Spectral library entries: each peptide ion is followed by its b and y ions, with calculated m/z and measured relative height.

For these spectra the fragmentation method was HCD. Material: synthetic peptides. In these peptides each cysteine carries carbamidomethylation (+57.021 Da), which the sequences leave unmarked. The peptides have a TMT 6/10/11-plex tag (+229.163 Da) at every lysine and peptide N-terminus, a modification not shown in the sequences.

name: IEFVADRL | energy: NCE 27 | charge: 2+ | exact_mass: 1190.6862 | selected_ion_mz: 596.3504
#Peak m/z, norm. int., assignment
132.102, 0.02, y1
288.203, 1.00, y2
343.254, 0.24, b1
403.230, 0.02, y3
472.297, 0.19, b2
474.267, 0.03, y4
530.803, 0.58, b7(2+)
573.336, 0.05, y5
619.365, 0.09, b3
718.434, 0.14, b4
720.404, 0.12, y6
789.471, 0.07, b5
849.446, 0.12, y7
904.498, 0.38, b6

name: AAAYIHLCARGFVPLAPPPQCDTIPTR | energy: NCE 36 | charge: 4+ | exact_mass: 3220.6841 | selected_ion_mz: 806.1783
#Peak m/z, norm. int., assignment
175.119, 0.11, y1
301.207, 0.07, b1
372.244, 0.06, b2
373.219, 0.17, y3
428.748, 0.09, b6(2+)
443.282, 0.10, b3
471.926, 0.01, b11(3+)
485.290, 0.03, b7(2+)
486.303, 0.04, y4
495.737, 0.01, y8(2+)
520.948, 0.08, b12(3+)
544.264, 0.32, y9(2+)
553.971, 0.32, b13(3+)
565.305, 0.02, b8(2+)
586.322, 0.20, b14(3+)
587.351, 0.21, y5
592.790, 1.00, y10(2+)
600.823, 0.01, b9(2+)
606.345, 0.17, b4
624.017, 0.14, b15(3+)
641.316, 0.70, y11(2+)
647.696, 0.09, b16(3+)
678.874, 0.04, b10(2+)
702.378, 0.07, y6
707.385, 0.03, b11(2+)
719.429, 0.19, b5
780.919, 0.30, b12(2+)
781.903, 0.08, y14(2+)
787.435, 0.03, b20(3+)
789.408, 0.02, y21(3+)
830.453, 0.87, b13(2+)
856.488, 0.06, b6
862.409, 0.18, y7
878.980, 0.20, b14(2+)
935.522, 0.70, b15(2+)
950.498, 0.02, b24(3+)
969.572, 0.04, b7
971.040, 0.91, b16(2+)
990.467, 0.10, y8
1019.567, 0.02, b17(2+)
1087.520, 0.70, y9
1127.067, 0.02, y20(2+)
1183.609, 0.02, y21(2+)
1184.573, 0.58, y10
1281.626, 0.27, y11
1352.663, 0.03, y12
1659.899, 0.02, b13

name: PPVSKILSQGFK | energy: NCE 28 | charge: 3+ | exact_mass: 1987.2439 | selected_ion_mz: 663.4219
#Peak m/z, norm. int., assignment
327.223, 0.03, b1
376.276, 0.65, y1
484.321, 0.32, b5(2+)
523.344, 0.24, y2
540.863, 0.59, b6(2+)
580.366, 0.53, y3
597.405, 0.76, b7(2+)
610.376, 0.06, b4
640.921, 0.38, b8(2+)
689.945, 0.09, y8(2+)
704.950, 0.41, b9(2+)
708.424, 0.26, y4
733.461, 0.44, y9(2+)
782.995, 0.06, y10(2+)
795.456, 0.76, y5
806.995, 0.18, b11(2+)
831.521, 1.00, y11(2+)
908.540, 0.62, y6
1021.624, 0.18, y7
1193.802, 0.03, b7
1465.914, 0.06, y9
1662.035, 0.06, y11

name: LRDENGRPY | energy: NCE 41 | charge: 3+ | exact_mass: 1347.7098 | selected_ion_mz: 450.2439
#Peak m/z, norm. int., assignment
182.081, 0.06, y1
250.181, 0.12, b2(2+)
279.134, 1.00, y2
307.695, 0.31, b3(2+)
343.254, 0.34, b1
372.216, 0.18, b4(2+)
429.238, 0.18, b5(2+)
435.235, 0.04, y3
457.748, 0.37, b6(2+)
492.257, 0.32, y4
503.739, 0.05, y8(2+)
606.299, 0.30, y5
735.342, 0.23, y6
850.369, 0.17, y7
914.489, 0.11, b6

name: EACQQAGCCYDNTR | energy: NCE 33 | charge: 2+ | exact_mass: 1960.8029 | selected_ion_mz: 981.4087
#Peak m/z, norm. int., assignment
175.119, 0.21, y1
276.167, 0.08, y2
359.213, 0.52, b1
390.210, 1.00, y3
430.250, 0.26, b2
505.237, 0.08, y4
590.281, 0.20, b3
668.300, 0.05, y5
718.339, 0.20, b4
828.331, 0.06, y6
846.398, 0.27, b5
917.435, 0.22, b6
974.456, 0.09, b7
988.361, 0.04, y7
1045.383, 0.17, y8
1116.420, 0.15, y9
1134.487, 0.06, b8
1244.478, 0.06, y10
1294.518, 0.03, b9
1372.537, 0.04, y11
1457.581, 0.03, b10
1532.568, 0.05, y12
1572.608, 0.09, b11
1603.605, 0.06, y13
1787.698, 0.01, b13

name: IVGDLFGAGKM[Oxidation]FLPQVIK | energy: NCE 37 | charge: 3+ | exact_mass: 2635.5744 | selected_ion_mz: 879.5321
#Peak m/z, norm. int., assignment
343.254, 0.61, b1
376.276, 0.65, y1
407.273, 0.04, y5(2+)
442.323, 0.26, b2
489.360, 0.35, y2
499.344, 0.07, b3
588.428, 0.22, y3
614.371, 0.57, b4
708.934, 0.30, b10(2+)
716.487, 0.07, y4
727.455, 0.20, b5
782.452, 0.09, b11(2+)
813.540, 1.00, y5
853.526, 0.02, y11(2+)
855.986, 0.13, b12(2+)
874.524, 0.17, b6
882.036, 0.04, y12(2+)
912.528, 0.13, b13(2+)
926.624, 0.11, y6
931.545, 0.07, b7
1002.582, 0.07, b8
1012.113, 0.02, y14(2+)
1059.604, 0.04, b9
1073.692, 0.07, y7
1147.671, 0.02, y17(2+)